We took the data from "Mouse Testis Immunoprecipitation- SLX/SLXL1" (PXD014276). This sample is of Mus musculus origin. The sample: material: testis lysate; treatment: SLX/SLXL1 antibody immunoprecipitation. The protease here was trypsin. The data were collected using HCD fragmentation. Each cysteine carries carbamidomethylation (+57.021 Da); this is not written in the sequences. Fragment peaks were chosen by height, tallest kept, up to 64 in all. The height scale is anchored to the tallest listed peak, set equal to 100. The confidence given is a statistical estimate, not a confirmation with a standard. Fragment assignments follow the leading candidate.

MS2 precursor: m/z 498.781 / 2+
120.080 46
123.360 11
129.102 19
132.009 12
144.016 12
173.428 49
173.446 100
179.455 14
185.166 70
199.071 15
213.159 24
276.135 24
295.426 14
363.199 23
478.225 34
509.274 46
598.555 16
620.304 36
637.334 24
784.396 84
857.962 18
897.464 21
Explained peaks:
509.274 y5
637.334 y6
784.396 y7
213.159 b2
129.102 y1-18
363.199 y3-18
620.304 y6-17
185.166 a2
276.135 internal-FQ
120.080 F immonium
Call: VIFQAGFSK [0.90]
Molecular formula: C48H73N11O12 | Intensity explained: 56% | Protein: Protein phosphatase Slingshot homolog 2 (Ssh2, Q5SW75) | Location: 1242-1250 | Taxon: Mus musculus | Precursor neutral mass: 995.547 Da